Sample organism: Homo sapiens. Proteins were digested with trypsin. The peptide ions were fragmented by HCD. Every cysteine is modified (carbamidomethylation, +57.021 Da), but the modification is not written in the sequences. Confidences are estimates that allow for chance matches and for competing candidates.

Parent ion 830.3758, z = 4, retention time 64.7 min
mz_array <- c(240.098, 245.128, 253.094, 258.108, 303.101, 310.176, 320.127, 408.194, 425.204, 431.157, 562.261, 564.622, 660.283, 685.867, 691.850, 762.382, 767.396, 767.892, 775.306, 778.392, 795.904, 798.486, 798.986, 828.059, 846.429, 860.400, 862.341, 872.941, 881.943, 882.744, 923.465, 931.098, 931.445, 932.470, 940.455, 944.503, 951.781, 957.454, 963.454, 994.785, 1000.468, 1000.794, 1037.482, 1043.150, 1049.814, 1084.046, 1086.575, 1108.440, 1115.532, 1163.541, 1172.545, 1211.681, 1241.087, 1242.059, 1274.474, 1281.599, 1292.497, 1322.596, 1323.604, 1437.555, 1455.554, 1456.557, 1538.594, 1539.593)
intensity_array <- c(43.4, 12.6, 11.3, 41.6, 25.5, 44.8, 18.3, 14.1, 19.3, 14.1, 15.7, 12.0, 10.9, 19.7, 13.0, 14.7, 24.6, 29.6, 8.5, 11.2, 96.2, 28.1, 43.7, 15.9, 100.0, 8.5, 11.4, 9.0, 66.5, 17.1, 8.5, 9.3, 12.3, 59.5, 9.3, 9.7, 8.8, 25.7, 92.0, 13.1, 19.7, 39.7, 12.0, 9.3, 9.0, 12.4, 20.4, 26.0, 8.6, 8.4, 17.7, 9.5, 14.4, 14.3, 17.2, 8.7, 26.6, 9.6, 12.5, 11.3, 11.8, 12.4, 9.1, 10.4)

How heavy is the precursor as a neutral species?
It is 3317.474 Da, since (m/z − 1.00728) × 4 gives that value.

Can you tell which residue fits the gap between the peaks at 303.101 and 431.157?
The gap amounts to 128.056; the matching residue is glutamine (Q) at residue mass 128.059.

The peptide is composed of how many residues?
The peptide has 29 residues.

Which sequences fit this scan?
(+42.01)-MEQPFYHDDSYTATGYGRAPGGLSLHDYK, probability 0.99

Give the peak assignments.
int EQ-18 (240.098); int PF (245.128); int HD (253.094); int EQ (258.108); b2 (303.101); y2 (310.176); int PFY (408.194); y3 (425.204); b3 (431.157); y4 (562.261); y16(3+) (564.622); int PFYHD (660.283); y13(2+) (685.867); y6 (762.382); y14(2+) (767.396); y14(2+)+i (767.892); int PFYHDD (775.306); y15(2+) (795.904); y16(2+) (846.429); y17-18(2+) (872.941); y17(2+) (881.943); y18-18(2+) (923.465); y25(3+) (931.098); y8 (932.470); y26(3+) (963.454); y10 (1086.575); b19-17(2+) (1108.440); y22-18(2+) (1163.541); y22(2+) (1172.545); y23(2+) (1241.087); b10-18 (1274.474); b10 (1292.497); b24(2+) (1322.596); b11-18 (1437.555); b11 (1455.554); b11+i (1456.557); b12-18 (1538.594); b12-17 (1539.593)